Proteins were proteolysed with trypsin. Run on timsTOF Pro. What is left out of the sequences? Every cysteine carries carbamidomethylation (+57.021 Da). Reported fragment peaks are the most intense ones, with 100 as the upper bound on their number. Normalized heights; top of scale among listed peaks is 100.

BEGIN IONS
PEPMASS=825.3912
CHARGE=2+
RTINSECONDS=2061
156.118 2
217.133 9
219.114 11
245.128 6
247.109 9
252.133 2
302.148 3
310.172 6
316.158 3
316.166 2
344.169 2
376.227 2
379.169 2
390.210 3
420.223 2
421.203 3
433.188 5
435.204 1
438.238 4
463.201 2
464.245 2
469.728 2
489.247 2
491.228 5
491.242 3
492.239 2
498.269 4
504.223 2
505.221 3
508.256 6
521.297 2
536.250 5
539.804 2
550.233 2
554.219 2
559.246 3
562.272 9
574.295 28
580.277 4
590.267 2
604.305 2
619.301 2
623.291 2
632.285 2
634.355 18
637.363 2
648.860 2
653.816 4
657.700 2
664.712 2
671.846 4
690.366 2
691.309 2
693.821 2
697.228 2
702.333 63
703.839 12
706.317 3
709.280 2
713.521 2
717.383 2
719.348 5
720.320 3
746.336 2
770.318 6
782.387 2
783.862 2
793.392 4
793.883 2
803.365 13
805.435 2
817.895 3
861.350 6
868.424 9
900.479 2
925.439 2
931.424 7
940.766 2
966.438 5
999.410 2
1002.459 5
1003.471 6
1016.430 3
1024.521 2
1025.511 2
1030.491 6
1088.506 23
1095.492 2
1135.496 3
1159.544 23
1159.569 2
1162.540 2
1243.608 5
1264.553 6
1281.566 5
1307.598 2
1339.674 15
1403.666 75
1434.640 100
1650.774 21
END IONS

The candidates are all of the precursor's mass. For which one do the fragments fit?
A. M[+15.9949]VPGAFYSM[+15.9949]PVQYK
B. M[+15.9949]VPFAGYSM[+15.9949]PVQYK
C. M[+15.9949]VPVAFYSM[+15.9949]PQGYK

B (M[+15.9949]VPFAGYSM[+15.9949]PVQYK).

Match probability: 99%
Fragment assignments: PF-CO internal = 217.13; a2 = 219.11; PF internal = 245.13; b2 = 247.11; y2 = 310.17; a3 = 316.17; b3 = 344.17; y3-H2O = 420.22; y3-NH3 = 421.20; y3 = 438.24; b4 = 491.23; b5-CH4SO = 498.27; y9-NH3^2+ = 536.25; b5 = 562.27; y10^2+ = 580.28; b6 = 619.30; y5 = 634.36; y11^2+ = 653.82; y12-NH3^2+ = 693.82; y12^2+ = 702.33; prec-CH4SO^2+ = 793.39; y7 = 868.42; b9 = 1016.43; y9 = 1088.51; y10 = 1159.54; y12-CH4SO = 1339.67; y12 = 1403.67
Probable co-eluting peptide: VIPGFMAQGGDPSGTGR (2+, m/z 823.90): y4 = 390.21; y6 = 574.30; y9 = 803.37; y10 = 931.42; y11 = 1002.46; y15 = 1434.64